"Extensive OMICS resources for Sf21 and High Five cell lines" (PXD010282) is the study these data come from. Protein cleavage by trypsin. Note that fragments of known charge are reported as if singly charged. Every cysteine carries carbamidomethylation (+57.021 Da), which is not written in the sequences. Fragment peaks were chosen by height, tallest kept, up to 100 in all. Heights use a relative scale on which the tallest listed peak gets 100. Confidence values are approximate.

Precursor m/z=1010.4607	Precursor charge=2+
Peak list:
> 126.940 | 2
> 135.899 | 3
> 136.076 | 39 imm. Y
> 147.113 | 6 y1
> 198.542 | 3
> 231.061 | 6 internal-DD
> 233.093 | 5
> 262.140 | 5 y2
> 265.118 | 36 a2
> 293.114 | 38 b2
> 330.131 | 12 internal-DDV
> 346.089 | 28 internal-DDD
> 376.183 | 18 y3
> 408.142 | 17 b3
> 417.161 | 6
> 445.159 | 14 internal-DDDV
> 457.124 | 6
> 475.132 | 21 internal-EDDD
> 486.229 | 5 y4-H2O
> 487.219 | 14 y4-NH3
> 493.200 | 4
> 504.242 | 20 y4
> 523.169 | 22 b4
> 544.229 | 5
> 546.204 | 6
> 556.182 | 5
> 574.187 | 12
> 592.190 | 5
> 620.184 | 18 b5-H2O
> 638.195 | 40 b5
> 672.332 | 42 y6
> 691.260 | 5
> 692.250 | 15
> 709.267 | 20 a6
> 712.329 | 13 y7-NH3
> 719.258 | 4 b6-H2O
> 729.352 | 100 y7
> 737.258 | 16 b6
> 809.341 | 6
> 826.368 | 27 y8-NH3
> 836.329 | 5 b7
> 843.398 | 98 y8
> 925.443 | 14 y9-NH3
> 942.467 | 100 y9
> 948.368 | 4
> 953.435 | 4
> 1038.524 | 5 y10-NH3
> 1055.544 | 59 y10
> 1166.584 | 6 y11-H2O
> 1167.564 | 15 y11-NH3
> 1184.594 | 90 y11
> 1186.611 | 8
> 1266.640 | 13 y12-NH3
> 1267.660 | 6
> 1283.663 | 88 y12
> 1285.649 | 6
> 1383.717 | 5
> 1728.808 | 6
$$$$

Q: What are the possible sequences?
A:
* YEDDDVVEIVNGPAQNDK [0.99]